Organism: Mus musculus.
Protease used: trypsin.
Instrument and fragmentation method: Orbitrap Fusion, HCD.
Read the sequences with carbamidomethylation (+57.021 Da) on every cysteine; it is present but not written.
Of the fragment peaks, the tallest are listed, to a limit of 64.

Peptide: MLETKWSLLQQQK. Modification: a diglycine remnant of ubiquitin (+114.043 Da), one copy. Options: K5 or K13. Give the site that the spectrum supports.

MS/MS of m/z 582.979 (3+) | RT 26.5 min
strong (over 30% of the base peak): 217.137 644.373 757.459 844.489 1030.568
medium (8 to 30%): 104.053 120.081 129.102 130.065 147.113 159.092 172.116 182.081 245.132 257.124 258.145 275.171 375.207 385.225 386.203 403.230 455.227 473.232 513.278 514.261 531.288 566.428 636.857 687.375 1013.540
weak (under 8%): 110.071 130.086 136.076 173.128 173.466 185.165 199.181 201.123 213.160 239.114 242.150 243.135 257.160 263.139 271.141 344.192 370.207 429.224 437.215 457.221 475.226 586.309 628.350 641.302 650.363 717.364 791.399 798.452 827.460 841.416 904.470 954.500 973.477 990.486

Checked against y5 at 644.373, y7 at 844.489 and y8 at 1030.568: K5 fits, no fit for K13. K5 is the site: MLETK[+114.0429]WSLLQQQK.

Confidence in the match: 99%
Marked peaks: 147.113 = y1, 275.171 = y2, 403.230 = y3, 531.288 = y4, 644.373 = y5, 757.459 = y6, 844.489 = y7, 1030.568 = y8, 636.857 = y9 2+, 687.375 = y10 2+, 245.132 = b2, 475.226 = b4, 717.364 = b5, 129.102 = y1-H2O, 130.086 = y1-NH3, 257.160 = y2-H2O, 258.145 = y2-NH3, 386.203 = y3-NH3, 513.278 = y4-H2O, 514.261 = y4-NH3, 827.460 = y7-NH3, 1013.540 = y8-NH3, 628.350 = y9-NH3 2+, 217.137 = a2, 173.128 = internal SL-CO, 201.123 = internal SL, 242.150 = internal LQ, 243.135 = internal LE, 257.124 = internal QQ, 344.192 = internal TK[+114.0429], 370.207 = internal LQQ, 429.224 = internal K[+114.0429]W, 104.053 = Imm-M, 159.092 = Imm-W